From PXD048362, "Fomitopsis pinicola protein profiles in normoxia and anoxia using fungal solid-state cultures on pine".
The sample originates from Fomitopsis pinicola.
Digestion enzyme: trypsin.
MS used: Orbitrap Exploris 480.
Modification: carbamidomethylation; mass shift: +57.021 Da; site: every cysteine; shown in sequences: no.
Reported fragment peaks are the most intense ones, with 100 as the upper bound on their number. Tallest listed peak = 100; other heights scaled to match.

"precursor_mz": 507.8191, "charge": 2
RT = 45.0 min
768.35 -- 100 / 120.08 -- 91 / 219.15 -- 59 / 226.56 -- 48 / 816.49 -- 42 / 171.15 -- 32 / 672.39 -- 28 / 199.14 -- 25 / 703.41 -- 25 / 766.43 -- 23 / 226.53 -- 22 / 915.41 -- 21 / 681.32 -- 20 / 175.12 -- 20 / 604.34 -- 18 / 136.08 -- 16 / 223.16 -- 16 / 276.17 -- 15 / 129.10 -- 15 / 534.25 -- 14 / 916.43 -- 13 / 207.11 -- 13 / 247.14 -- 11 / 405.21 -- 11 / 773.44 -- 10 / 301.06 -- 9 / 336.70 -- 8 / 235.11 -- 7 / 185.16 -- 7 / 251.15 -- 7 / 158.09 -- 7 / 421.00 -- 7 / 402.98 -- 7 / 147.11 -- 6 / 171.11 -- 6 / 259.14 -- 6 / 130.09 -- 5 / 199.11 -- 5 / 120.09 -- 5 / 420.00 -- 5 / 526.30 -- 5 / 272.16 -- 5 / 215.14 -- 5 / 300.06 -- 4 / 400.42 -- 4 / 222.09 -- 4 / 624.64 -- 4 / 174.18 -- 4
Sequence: VVIVTNLTR
Confidence in the match: very strong, 99%
Mods: none
Chemical formula: C45H83N13O13
Calculated monoisotopic mass: 1013.6233 Da
Matched intensity: 23%
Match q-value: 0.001
Observed mass: 1013.624 Da
Peak assignments: 158.09 [y1-NH3]; 171.15 [a2]; 175.12 [y1]; 199.14 [b2]; 259.14 [y2-NH3]; 276.17 [y2]; 604.34 [y5]; 703.41 [y6]; 816.49 [y7]
Looks chimeric with: VFSFEETR, 2+, precursor 507.75. Ions: 247.14 [b2]; 405.21 [y3]; 534.25 [y4]; 681.32 [y5]; 768.35 [y6]